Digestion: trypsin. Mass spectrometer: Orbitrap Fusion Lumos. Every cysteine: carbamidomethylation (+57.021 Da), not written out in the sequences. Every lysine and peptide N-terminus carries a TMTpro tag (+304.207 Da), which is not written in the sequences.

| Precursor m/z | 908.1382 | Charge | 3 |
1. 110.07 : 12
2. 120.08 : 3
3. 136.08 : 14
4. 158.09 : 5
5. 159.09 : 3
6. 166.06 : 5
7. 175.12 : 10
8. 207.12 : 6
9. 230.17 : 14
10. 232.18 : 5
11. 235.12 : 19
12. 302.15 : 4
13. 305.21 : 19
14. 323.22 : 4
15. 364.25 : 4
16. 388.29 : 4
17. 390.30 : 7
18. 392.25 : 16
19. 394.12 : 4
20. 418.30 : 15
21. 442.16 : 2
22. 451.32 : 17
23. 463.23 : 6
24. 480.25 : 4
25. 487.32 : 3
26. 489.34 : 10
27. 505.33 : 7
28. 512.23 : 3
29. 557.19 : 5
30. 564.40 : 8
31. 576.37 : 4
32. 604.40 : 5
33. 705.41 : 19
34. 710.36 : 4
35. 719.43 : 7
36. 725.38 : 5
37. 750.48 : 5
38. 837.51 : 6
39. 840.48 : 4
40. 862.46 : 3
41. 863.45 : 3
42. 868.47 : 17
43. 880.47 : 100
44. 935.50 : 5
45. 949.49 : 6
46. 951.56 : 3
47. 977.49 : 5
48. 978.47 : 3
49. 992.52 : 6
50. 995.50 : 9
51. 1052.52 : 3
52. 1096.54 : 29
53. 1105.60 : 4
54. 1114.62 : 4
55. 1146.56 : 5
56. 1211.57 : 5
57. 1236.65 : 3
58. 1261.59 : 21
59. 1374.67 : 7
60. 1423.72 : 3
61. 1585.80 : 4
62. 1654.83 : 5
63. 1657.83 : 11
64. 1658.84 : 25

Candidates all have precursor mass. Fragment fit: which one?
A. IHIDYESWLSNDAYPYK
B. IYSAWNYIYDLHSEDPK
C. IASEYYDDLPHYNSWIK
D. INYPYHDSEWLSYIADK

Which one? C, IASEYYDDLPHYNSWIK. Totals of matched b and y ions: 2 for A, 2 for B, 14 for C and 2 for D.

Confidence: firm
Peak identities:
- imm(H), 110.07
- imm(Y), 136.08
- imm(W), 159.09
- whole tag, 305.21
- a(1), 390.30
- int(YDD), 394.12
- b(1), 418.30
- int(YYD), 442.16
- y(1), 451.32
- int(DLPH), 463.23
- b(2), 489.34
- int(PHYN), 512.23
- int(YYDD), 557.19
- y(2), 564.40
- b(3), 576.37
- b(4), 705.41
- y(3), 750.48
- y(4), 837.51
- a(5), 840.48
- b(5), 868.47
- y(5), 951.56
- y(6), 1114.62
- b(7), 1146.56
- b(8), 1261.59
- b(9), 1374.67